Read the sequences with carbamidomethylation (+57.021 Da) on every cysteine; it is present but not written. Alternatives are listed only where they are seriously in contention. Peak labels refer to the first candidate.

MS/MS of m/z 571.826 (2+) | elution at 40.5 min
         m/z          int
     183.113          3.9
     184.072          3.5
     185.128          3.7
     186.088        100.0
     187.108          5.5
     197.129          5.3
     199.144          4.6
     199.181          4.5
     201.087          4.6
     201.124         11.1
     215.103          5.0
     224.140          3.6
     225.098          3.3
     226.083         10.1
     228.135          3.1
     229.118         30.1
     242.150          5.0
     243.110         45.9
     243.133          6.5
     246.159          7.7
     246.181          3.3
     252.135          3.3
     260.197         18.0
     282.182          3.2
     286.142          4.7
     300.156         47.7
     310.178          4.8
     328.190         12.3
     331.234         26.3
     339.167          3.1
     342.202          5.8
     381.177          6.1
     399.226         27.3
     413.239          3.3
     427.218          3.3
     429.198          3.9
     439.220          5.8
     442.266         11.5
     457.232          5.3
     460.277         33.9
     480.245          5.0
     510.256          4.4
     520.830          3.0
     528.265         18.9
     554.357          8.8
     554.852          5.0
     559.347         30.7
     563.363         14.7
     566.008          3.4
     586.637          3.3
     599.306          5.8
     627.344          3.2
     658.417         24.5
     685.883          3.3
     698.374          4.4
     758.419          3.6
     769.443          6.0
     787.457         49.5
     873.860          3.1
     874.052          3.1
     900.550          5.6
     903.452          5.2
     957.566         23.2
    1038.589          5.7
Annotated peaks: 186.09 -> b2, 787.46 -> y7, 300.16 -> int GIE, 243.11 -> b3, 460.28 -> y4, 559.35 -> y5, 229.12 -> int EV, 399.23 -> int GIEV, 331.23 -> y3, 658.42 -> y6, 957.57 -> y9, 260.20 -> y2, 328.19 -> int EVV, 442.27 -> y4-H2O, 201.12 -> int EV-CO, 226.08 -> b3-NH3, 243.13 -> int IE, 769.44 -> y7-H2O, 342.20 -> int IEV, 900.55 -> y8, 457.23 -> int EVVE, 242.15 -> int AGI, 310.18 -> int EVV-H2O, 201.09 -> int EA, 199.14 -> int VV, 185.13 -> int AL, 225.10 -> b3-H2O, 413.24 -> int VEAL, 339.17 -> b4-NH3
Best match: NAGIEVVEALK
How sure: 99%
Mods: none; Formula: C50H87N13O17; Calculated mass: 1141.6343 Da; Explained intensity: 76%; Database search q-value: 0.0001; Measured neutral mass: 1141.637 Da; Order taken from the database: N1-A2, L10-K11

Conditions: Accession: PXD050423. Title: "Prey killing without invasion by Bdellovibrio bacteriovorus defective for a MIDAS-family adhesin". Experimental condition: organism: Escherichia coli prey with Bdellovibrio bacteriovorus predator; strain: B. bacteriovorus HD100 Δbd0875 on E. coli S17-1; material: empty bdelloplasts enriched by Percoll gradient; genotype: predator deletion of bd0875 (MIDAS adhesin). Digestion: trypsin. Mass spectrometer Q Exactive, fragmentation HCD.